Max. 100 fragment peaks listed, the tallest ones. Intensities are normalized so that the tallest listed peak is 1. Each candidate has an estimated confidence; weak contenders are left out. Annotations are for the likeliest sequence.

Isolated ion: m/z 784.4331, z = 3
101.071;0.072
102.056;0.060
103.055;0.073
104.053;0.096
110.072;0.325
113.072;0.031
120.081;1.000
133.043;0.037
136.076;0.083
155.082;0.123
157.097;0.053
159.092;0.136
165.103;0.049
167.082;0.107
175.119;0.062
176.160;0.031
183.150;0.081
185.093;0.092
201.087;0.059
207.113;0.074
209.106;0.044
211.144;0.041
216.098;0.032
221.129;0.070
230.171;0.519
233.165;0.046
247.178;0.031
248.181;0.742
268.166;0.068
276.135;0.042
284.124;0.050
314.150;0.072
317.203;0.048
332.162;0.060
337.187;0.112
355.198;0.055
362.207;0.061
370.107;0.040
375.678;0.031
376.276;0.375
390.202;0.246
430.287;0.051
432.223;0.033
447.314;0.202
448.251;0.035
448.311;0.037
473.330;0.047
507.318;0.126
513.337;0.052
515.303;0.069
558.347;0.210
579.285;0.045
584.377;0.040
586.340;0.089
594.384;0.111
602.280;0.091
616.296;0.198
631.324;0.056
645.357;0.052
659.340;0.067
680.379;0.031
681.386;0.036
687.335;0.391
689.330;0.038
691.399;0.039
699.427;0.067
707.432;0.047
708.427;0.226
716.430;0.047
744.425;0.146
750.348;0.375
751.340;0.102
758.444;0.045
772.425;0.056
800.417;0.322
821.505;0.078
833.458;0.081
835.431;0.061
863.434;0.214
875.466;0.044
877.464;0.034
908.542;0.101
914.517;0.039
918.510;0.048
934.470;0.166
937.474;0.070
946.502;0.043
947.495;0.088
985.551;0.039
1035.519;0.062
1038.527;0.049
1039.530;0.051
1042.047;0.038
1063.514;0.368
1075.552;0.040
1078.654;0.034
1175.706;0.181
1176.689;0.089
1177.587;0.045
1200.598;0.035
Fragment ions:
376.276 y(1)+
447.314 y(2)+
594.384 y(3)+
708.427 y(4)+
821.505 y(5)+
908.542 y(6)+
1078.654 y(8)+
1175.706 y(9)+
317.203 b(1)+
579.285 b(3)+
750.348 b(6)+
863.434 b(7)+
934.470 b(8)+
1063.514 b(9)+
430.287 y(2)-NH3+
691.399 y(4)-NH3+
1035.519 a(9)+
268.166 int IPG
355.198 int PGLS
102.056 imm E
104.053 imm M
120.081 imm F
230.171 whole tag
Likeliest peptide: [+229.1629]-SMMGGGLAEIPGLSINFAK[+229.1629], confident
PTMs: a TMT 6/10/11-plex tag on the N-terminus and a TMT 6/10/11-plex tag on K19; Molecular formula: C99[13C]8H177N23[15N]2O29S2; Calculated monoisotopic mass: 2350.2795 Da; Precursor error: -0.8 ppm; Bonds covered: 14 of 18; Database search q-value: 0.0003; Protein match: Peroxisomal multifunctional enzyme type 2 (HSD17B4, P51659); Precursor neutral mass: 2350.277 Da

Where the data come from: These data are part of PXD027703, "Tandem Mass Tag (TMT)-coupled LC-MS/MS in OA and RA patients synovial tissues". Sample from Homo sapiens. The sample: run type: fraction series; material: synovial tissue; mixed groups: rheumatoid arthritis pools and osteoarthritis pools; extract: high pH reversed-phase peptide fraction. The digesting enzyme was trypsin. Data were collected with HCD fragmentation on Q Exactive.